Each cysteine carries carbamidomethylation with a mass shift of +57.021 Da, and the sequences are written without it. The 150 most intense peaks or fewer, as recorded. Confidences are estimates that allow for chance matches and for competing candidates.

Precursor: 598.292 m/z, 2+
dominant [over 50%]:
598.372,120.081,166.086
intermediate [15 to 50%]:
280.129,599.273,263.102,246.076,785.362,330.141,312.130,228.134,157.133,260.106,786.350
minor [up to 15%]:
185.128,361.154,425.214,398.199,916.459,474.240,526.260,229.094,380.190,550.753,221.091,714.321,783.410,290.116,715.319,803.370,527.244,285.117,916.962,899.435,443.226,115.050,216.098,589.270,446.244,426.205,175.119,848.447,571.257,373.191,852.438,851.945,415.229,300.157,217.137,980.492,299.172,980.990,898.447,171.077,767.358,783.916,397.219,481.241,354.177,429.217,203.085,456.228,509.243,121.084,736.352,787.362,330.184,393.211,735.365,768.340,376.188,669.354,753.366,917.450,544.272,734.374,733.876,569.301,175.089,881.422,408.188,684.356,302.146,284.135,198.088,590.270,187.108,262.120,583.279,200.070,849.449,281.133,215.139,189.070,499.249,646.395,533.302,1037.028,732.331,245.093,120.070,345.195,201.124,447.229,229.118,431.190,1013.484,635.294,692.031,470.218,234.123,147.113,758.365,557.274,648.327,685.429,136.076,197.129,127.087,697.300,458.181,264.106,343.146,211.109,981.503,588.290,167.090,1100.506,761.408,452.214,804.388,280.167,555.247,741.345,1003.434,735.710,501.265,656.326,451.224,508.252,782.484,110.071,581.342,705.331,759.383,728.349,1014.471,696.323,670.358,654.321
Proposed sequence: GGNTLTGMALNF - 99%
Mods: none
Elemental formula: C51H82N14O17S
Theoretical neutral mass: 1194.5703 Da
Bond coverage: 9 of 11
Taxon: Rattus norvegicus
Neutral mass: 1194.569 Da
Explained peaks:
mz,ion
115.050,b2
120.081,imm. F
121.084,imm. F+i
157.133,internal-AL-28
166.086,y1
167.090,y1+i
175.089,internal-MA-28
185.128,internal-AL
189.070,internal-GM
197.129,internal-TL-18
198.088,internal-NT-18
203.085,internal-MA
215.139,internal-TL
216.098,internal-NT
228.134,internal-LN
229.094,b3
260.106,internal-GMA
262.120,y2-18
263.102,y2-17
264.106,y2-17+i
280.129,y2
281.133,y2+i
290.116,internal-TGM
299.172,internal-ALN
302.146,a4
312.130,b4-18
330.141,b4
361.154,internal-TGMA
373.191,internal-GMAL
376.188,y3-17
393.211,y3
415.229,a5
425.214,b5-18
443.226,b5
447.229,y4-17
526.260,b6-18
527.244,b6-17
544.272,b6
583.279,b7-18
635.294,y6-17
714.321,b8-18
715.319,b8-18+i
732.331,b8
753.366,y7
785.362,b9-18
786.350,b9-17
803.370,b9
898.447,b10-18
899.435,b10-17
916.459,b10
1013.484,b11-17

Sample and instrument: The sample was taken from Rattus norvegicus. The digestion used trypsin. MS2 spectra: HCD, acquired on Orbitrap Fusion.